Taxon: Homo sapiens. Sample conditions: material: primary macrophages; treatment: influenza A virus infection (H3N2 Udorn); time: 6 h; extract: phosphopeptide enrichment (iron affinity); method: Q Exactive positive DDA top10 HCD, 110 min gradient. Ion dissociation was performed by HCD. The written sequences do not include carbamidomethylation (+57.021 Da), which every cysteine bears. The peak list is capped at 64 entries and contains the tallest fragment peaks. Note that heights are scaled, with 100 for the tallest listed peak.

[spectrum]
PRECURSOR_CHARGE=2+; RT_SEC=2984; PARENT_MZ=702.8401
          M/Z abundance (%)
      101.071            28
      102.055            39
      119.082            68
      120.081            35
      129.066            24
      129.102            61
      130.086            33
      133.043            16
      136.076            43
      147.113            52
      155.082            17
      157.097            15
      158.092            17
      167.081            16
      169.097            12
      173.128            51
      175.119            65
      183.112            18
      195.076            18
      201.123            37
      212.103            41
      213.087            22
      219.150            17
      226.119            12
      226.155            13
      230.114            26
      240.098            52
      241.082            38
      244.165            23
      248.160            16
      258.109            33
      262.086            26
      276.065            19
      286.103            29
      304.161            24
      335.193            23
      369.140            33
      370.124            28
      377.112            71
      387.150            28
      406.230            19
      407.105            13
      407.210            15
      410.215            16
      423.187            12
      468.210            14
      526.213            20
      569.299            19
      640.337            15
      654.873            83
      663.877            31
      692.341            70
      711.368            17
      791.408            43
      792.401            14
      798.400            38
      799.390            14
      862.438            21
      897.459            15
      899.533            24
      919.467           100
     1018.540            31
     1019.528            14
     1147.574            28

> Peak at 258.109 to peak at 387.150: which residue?
The peaks are 129.041 apart, matching glutamate (E) with residue mass 129.043.

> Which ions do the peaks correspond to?
y1 175.119
y3 407.210
y6 692.341
y7 791.408
y8 862.438
y9 919.467
y10 1018.540
y11 1147.574
b2 258.109
b3 387.150
y1-NH3 158.092
b2-H2O 240.098
b2-NH3 241.082
b3-H2O 369.140
b3-NH3 370.124
b4-H2O 468.210
b5-NH3 526.213
a1 101.071
a2 230.114
imm. E 102.055

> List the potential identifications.
QEEVGAVGVETMR (confident)

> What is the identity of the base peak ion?
You are looking at y9 at m/z 919.467, which corresponds to the last 9 residues (GAVGVETMR), charge 1+.

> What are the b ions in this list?
b2 and b3.